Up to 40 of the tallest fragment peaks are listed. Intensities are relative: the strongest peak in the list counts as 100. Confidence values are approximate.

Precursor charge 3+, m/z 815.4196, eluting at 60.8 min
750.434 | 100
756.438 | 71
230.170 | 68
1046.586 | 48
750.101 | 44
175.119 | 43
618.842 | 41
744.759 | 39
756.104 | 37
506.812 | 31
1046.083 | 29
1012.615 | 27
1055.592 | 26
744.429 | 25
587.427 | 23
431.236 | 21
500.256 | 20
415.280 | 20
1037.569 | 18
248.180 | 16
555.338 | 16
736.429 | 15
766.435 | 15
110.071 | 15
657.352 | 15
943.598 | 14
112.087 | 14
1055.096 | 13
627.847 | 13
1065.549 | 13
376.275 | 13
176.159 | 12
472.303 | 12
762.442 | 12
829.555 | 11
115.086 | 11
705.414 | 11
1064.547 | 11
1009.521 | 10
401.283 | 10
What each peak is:
mz,ion
230.17,whole tag
175.12,y1
618.84,y12-H3PO4^2
506.81,b5-H3PO4^2
1012.62,b5-H3PO4
587.43,b1
431.24,y4
500.26,y5-H3PO4
415.28,b3^2
555.34,b6-H3PO4^2
943.60,b4
112.09,immonium R-NH3
472.30,b4^2
829.56,b3
Proposed peptides:
- [TMT6plex]-K[TMT6plex]LENS[Phospho]PLGEALRS[Phospho]GQAR: firm, 99%
Chemical formula: C92[13C]8H174N28[15N]2O36P2
Mass error: -0.9 ppm
Share of listed intensity explained: 36%
Cleavages seen: 5 of 16
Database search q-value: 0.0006
Order taken from the database: L2-E3, S5-S13, G14-A16

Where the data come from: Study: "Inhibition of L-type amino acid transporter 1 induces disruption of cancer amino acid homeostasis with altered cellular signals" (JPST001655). Source species: Homo sapiens. Conditions of this sample: material: biliary tract cancer cells; strain: KKU-100; time: 30 min; extract: Fe(III)-IMAC phosphopeptide enrichment. Proteins were cut into peptides with trypsin. Source instrument: Q Exactive.